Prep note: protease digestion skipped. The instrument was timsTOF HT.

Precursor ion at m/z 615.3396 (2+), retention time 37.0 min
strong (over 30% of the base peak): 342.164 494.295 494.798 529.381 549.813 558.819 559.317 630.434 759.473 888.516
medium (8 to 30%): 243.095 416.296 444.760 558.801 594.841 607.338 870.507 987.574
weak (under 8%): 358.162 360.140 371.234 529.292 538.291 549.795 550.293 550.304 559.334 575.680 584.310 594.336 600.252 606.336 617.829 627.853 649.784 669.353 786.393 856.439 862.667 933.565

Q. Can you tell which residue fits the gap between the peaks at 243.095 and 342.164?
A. The gap amounts to 99.069; the matching residue is valine (V) at residue mass 99.068.

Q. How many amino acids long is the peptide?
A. 10 residues long.

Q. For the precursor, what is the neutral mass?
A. First m/z − 1.00728, then × 2: 1228.665 Da.

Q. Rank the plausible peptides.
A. (ac)-AEVEETLKRL
Certainty: secure

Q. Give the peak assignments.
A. b2 (243.095); b3 (342.164); EVE internal (358.162); EET internal (360.140); y6-18^2 (371.234); y3 (416.296); y7^2 (444.760); y8^2 (494.295); y8^2+i (494.798); y4 (529.381); b9^2 (549.795); y9-18^2 (549.813); b9^2+i (550.293); y9-17^2 (550.304); y9^2 (558.819); y9^2+i (559.317); b5 (600.252); precursor-18^2 (606.336); y5 (630.434); y6 (759.473); y7-18 (870.507); y7 (888.516); y8 (987.574)

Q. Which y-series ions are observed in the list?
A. y3, y4, y5, y6, y7, y8 and y9.

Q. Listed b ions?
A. b2, b3, b5 and b9.

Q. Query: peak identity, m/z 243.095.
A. You are looking at b2 at m/z 243.095, which corresponds to the first 2 residues (AE), charge 1+.